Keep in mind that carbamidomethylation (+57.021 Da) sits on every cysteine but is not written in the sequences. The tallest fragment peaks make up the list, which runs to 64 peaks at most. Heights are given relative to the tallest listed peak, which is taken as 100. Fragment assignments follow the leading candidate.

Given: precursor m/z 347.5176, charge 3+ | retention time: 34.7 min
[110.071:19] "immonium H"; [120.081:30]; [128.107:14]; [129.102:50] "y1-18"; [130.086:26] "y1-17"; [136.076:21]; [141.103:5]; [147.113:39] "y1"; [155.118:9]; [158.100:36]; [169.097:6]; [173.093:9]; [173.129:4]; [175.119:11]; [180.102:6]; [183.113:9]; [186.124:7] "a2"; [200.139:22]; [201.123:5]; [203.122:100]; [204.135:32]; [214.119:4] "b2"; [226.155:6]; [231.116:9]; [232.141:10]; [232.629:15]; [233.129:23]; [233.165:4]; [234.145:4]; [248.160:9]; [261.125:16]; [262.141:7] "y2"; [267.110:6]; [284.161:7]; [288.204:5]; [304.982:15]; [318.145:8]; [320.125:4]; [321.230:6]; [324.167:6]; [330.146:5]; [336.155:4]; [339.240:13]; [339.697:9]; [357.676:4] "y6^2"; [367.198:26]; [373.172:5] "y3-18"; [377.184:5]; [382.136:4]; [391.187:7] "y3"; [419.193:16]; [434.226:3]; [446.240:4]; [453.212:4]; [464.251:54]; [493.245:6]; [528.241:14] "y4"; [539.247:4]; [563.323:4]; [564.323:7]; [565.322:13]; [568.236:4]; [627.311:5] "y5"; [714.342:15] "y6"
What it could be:
* VNLSVHEDK [0.99]
Modifications: none | Chemical formula: C44H73N13O16 | Monoisotopic mass: 1039.5298 Da | Error: +1.1 ppm | Bond coverage: 7 of 8 | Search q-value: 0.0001 | Source protein: Kinesin-like protein (100144600, A1E129) | Location: 158-166 | Measured neutral mass: 1039.531 Da | Order not fixed by the main ion series: V1-N2

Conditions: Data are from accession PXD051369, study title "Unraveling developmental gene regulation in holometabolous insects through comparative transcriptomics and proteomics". Biological source: Bombyx mori. Recorded for this sample: material: whole animal; time: egg, freshly laid (white); stage: egg. Enzyme: trypsin. These are HCD spectra acquired on Orbitrap Exploris 480.